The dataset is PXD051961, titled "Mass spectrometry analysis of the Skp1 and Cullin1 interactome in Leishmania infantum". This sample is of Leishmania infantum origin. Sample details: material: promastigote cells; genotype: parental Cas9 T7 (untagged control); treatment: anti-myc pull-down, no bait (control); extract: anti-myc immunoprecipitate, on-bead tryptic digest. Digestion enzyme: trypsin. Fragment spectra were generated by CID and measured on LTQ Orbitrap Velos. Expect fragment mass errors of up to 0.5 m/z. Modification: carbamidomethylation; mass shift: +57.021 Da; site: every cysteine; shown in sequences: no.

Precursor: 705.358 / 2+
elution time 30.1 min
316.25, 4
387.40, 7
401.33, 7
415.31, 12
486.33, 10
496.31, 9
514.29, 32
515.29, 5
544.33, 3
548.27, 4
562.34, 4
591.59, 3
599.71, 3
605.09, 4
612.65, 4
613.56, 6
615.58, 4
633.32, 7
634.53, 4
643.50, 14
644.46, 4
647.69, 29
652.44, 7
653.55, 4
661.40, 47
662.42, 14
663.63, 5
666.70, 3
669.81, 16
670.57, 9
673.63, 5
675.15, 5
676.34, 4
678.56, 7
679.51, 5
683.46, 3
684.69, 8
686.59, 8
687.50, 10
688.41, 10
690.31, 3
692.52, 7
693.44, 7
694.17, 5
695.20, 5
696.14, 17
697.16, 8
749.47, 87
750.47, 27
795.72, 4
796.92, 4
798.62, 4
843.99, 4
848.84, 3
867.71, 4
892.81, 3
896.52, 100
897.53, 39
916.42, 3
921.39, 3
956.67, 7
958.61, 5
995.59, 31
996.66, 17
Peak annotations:
mz,ion
652.44,y5
749.47,y6 +P
896.52,y7 +F
995.59,y8 +V
316.25,b3 +LSD
415.31,b4 +V
514.29,b5 +V
661.40,b6 +F
401.33,y3-NH3
496.31,b5-H2O
643.50,b6-H2O
387.40,a4
486.33,a5
515.29,b5 iso1
644.46,b6-H2O iso1
653.55,y5 iso1
662.42,b6 iso1
750.47,y6 iso1
897.53,y7 iso1
996.66,y8 iso1
Candidates, best first:
#1 LSDVVFPSFNER (prob. 0.99)
Modifications: none | Molecular formula: C64H96N16O20 | Intensity explained: 64% | Protein: Hypothetical_protein_-_conserved (LINF_340013300, A0A6L0XYQ8) | Residues: 383-394 | Species: Leishmania infantum | Order not shown by the fragments: L1-D3, S8-R12